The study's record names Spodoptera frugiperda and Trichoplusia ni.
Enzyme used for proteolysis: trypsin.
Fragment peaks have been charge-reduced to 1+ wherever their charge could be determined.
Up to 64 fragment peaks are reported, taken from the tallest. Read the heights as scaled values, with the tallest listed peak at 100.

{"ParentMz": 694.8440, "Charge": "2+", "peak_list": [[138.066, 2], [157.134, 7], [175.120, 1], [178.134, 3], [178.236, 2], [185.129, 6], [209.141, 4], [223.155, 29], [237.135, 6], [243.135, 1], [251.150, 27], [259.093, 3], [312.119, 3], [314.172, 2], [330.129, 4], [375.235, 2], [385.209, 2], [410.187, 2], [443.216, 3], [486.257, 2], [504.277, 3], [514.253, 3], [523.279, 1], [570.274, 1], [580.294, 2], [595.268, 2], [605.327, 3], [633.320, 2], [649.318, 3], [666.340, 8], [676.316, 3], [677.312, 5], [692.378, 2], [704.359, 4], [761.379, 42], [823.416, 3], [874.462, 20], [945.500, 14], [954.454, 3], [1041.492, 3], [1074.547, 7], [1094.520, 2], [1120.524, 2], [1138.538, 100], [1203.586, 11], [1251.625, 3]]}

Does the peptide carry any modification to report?
None.

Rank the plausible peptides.
HLPSMMYTPVGR [99%]

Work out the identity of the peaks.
{"y1": 175.120, "a2": 223.155, "b2": 251.150, "b10-H2O++": 570.274, "y6": 692.378, "y7": 823.416, "y8": 954.454, "y9": 1041.492, "y10-H2O": 1120.524, "y10": 1138.538, "y11": 1251.625}

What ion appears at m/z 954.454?
m/z 954.454 corresponds to y8, i.e. the last 8 residues (MMYTPVGR), charge 1+.

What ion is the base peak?
m/z 1138.538, ion y10, the last 10 residues (PSMMYTPVGR), charge 1+.